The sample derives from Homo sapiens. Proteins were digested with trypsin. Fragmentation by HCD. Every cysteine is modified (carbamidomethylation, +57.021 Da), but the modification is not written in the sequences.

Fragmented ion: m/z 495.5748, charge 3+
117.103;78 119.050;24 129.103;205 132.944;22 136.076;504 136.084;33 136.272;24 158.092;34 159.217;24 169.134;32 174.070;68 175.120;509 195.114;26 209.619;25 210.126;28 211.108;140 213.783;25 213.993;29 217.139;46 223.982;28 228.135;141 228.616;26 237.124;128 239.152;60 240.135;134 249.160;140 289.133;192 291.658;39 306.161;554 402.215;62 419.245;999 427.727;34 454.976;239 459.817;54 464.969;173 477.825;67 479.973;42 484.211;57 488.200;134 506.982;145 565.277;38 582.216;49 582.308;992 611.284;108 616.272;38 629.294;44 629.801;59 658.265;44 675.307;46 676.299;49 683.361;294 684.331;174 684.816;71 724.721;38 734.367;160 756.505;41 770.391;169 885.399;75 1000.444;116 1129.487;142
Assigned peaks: 136.076 Imm-Y | 158.092 y1-NH3 | 175.120 y1 | 210.126 y3(2+) | 211.108 b2-NH3 | 228.135 b2 | 289.133 y2-NH3 | 291.658 y4(2+) | 306.161 y2 | 402.215 y3-NH3 | 419.245 y3 | 488.200 int(KEDN(deam)) | 565.277 y4-NH3 | 582.308 y4 | 629.294 y10(2+) | 629.801 y10(2+) M+1 | 683.361 y5 | 684.816 y11-NH3(2+) | 770.391 y6 | 1000.444 y8 | 1129.487 y9
Suggested sequence: VQKEDN(deam)STYIMR
Estimated probability: 99%
Monoisotopic mass: 1483.6977 Da
Explained intensity: 65%
Taxon: Homo sapiens
Neutral mass: 1483.703 Da